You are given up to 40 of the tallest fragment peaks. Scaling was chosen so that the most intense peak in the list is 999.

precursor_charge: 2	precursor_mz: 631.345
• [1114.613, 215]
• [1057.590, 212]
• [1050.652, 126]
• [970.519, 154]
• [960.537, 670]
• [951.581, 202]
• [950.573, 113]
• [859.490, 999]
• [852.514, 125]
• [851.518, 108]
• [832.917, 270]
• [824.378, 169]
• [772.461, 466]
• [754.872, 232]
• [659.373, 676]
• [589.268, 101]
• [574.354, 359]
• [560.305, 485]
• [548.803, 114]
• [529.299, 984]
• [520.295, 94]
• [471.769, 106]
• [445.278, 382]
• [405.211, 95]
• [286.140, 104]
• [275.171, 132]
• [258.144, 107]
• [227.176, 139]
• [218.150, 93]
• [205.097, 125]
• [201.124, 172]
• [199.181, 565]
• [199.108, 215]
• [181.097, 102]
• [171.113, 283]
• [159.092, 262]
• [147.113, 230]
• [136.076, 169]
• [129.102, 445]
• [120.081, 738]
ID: FGPTSLVDGLQK, near certain
Modifications: none | Formula: C57H92N14O18 | Calculated monoisotopic mass: 1260.6714 Da | Cleavages seen: 10 of 11 | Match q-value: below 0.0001 | Taxon: Cellulophaga lytica | Precursor neutral mass: 1260.675 Da | Residues whose order the peaks leave open: G9-L10
Identified fragments: 120.081: imm(F); 129.102: y1-H2O; 147.113: y1; 171.113: int. GL; 181.097: int. PT-H2O; 199.108: int. PT; 201.124: int. SL; 205.097: b2; 258.144: y2-NH3; 275.171: y2; 286.140: int. PTS; 445.278: y4; 471.769: y9-H2O++; 520.295: y10-H2O++; 529.299: y10++; 548.803: y11-H2O++; 560.305: y5; 659.373: y6; 772.461: y7; 859.490: y8; 960.537: y9; 1057.590: y10; 1114.613: y11

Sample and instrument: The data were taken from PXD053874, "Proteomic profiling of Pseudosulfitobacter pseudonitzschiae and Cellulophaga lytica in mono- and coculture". Species in the dataset: Cellulophaga lytica and Pseudosulfitobacter pseudonitzschiae. Conditions of this sample: material: cells from agar colonies; medium: RMAR agar (1.2% agar). The enzyme used for digestion was trypsin. Spectra were recorded on Orbitrap Exploris 480 using HCD fragmentation.